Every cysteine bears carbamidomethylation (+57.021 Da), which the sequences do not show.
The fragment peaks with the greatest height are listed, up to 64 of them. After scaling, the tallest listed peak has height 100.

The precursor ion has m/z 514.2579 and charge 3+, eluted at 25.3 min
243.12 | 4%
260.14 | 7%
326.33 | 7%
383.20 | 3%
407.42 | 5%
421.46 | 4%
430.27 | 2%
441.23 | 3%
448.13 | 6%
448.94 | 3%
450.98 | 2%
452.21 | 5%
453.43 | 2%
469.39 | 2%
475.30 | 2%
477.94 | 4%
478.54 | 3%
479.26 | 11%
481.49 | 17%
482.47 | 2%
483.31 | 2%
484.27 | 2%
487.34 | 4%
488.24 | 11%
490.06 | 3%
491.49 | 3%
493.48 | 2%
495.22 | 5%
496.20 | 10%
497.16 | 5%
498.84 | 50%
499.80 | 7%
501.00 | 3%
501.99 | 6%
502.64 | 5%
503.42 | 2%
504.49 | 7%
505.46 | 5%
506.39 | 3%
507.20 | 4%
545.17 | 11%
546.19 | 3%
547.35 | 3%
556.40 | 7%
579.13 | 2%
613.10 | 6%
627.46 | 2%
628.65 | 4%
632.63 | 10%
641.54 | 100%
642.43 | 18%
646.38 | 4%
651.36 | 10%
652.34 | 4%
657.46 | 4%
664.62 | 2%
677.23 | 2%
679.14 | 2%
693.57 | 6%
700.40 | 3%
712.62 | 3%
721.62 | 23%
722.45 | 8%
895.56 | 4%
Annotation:
441.23	y3 +HER
651.36	y5 +PL
895.56	y7 +PF
498.84	y8(2+) +T
641.54	y11(2+) +GLD
721.62	y12(2+) +C
481.49	y12(3+)
260.14	b2 +VC
430.27	b4 +GL
545.17	b5 +D
646.38	b6 +T
632.63	y11-H2O(2+)
546.19	b5 M+1
652.34	y5 M+1
Suggested sequence: VCGLDTPFPLHER
Confidence: 99%
Monoisotopic mass: 1539.7504 Da | Explained intensity: 52% | Cleavages seen: 7 of 12 | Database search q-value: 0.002 | Protein: 3-methyl-2-oxobutanoate dehydrogenase (2-methylpropanoyl-transferring) (LINF_350005600, A0A6L0XR67) | Position in protein: 335-347 | Stretches of unproven order: G3-L4, P7-F8, P9-L10, H11-R13

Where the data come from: Source species: Leishmania infantum. Recorded for this sample: material: promastigote cells; genotype: 3xmyc-mCherry::SKP1 tagged; treatment: anti-myc pull-down, bait SKP1; extract: anti-myc immunoprecipitate, on-bead tryptic digest. Digestion protease: trypsin. Precursors were fragmented using CID; instrument: LTQ Orbitrap Velos. Low-resolution MS/MS; allow 0.5 m/z on fragment masses.